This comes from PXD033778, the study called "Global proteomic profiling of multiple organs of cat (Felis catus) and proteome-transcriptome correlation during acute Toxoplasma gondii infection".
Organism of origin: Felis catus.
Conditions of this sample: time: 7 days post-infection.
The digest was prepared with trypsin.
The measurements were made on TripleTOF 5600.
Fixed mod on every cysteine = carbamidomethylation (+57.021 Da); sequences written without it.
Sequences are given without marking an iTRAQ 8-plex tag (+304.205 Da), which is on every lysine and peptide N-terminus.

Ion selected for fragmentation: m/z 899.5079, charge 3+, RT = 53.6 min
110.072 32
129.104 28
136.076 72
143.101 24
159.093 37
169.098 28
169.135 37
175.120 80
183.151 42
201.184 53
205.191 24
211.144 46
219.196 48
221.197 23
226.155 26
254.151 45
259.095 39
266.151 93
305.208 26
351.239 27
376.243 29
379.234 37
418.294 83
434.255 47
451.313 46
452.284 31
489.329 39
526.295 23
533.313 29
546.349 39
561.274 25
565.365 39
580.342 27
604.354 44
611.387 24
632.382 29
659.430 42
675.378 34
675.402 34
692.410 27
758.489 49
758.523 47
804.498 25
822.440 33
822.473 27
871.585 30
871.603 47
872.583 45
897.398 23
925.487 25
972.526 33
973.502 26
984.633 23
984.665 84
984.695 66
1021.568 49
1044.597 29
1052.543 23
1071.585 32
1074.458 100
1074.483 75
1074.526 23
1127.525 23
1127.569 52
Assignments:
y1	175.120
y9	1074.458
b1	418.294
b2	546.349
b3	659.430
b4	758.489
b5	871.585
b6	984.665
cleaved tag	305.208
Interpretation: LQLVLLPPALFIPATEDEQER, probability 90%
Modified residues: only the fixed ones | Calculated monoisotopic mass: 2695.5103 Da | Protein: dipeptidyl-peptidase IV (DPP9, A0ABI8AR49) | Position in protein: 417-437 | Protein's organism: Felis catus | Observed mass: 2695.502 Da | Residues whose order the peaks leave open: P7-I12, P13-E20